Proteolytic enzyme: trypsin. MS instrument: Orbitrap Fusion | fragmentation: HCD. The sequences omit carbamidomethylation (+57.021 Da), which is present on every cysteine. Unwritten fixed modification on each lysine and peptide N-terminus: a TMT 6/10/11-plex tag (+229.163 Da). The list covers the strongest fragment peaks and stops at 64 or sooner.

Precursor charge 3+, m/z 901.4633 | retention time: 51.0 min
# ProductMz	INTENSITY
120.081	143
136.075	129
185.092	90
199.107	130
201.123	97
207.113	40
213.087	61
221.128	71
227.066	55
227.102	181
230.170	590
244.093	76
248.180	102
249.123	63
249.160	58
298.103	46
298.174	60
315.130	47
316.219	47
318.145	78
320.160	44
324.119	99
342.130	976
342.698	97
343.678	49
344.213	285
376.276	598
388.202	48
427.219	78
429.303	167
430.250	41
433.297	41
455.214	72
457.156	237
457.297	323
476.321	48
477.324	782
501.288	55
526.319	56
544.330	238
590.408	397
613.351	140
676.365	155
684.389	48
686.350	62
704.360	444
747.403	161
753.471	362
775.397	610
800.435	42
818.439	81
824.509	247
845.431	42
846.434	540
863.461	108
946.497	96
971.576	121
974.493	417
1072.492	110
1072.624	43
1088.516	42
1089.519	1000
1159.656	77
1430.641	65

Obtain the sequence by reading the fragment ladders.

The neutral mass is 2701.368 Da for the 3+ precursor at m/z 901.4633.

From a start of water plus a proton (19.018), the y ions read from the C-terminal end:
y1 376.276: +357.258 = K(+229.16)
y2 477.324: +101.048 = T
y3 590.408: +113.084 = L/I
y4 753.471: +163.063 = Y
y5 824.509: +71.038 = A
y6 971.576: +147.067 = F
y7 1072.624: +101.048 = T
y8 1159.656: +87.032 = S
Remainder from the last y ion to MH+: 1542.72 = a gap, left open

Start at 1.007 (a proton) and follow the b series from the N-terminus:
b1 344.213: +343.206 = N with the terminal +229.16
b2 457.297: +113.084 = L/I
b3 544.330: +87.033 = S
b4 704.360: +160.030 = C(+57.02)
b5 775.397: +71.037 = A
b6 846.434: +71.037 = A
b7 974.493: +128.059 = Q
b8 1089.519: +115.026 = D
b 1430.641: +341.122 = a gap, left open

Between the cleavages of b 1430.641 and y 1159.656, by the precursor mass: 113.09 = L/I

From these steps alone: NLSCAAQD{341.122}LSTFAYLTK. Leu and Ile weigh the same, so both are written L.

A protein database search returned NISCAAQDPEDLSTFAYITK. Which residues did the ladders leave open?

Gap 341.122 -> PED (341.122)
The whole peptide comes to 2701.367 Da, against 2701.368 measured.

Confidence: 0.99
Fragment annotation:
mz,ion
1089.519,b8
342.130,int(DPE)
477.324,y2
775.397,b5
376.276,y1
230.170,intact tag
846.434,b6
704.360,b4
974.493,b7
590.408,y3
753.471,y4
457.297,b2
344.213,b1
824.509,y5
544.330,b3
457.156,int(DPED)
227.102,int(PE)
429.303,a2
747.403,a5
676.365,a4
120.081,imm F
199.107,int(PE-CO)
136.075,imm Y
971.576,y6
1072.492,b8-NH3
324.119,int(DPE-H2O)
201.123,int(IS)
946.497,a7
185.092,int(DP-CO)
818.439,a6
1159.656,y8
244.093,int(QD)
455.214,int(PEDL)
221.128,int(TF-CO)
1430.641,b11
249.123,int(TF)
686.350,b4-H2O
213.087,int(DP)
526.319,b3-H2O
316.219,a1
315.130,int(AQD)
320.160,int(TFA)
1072.624,y7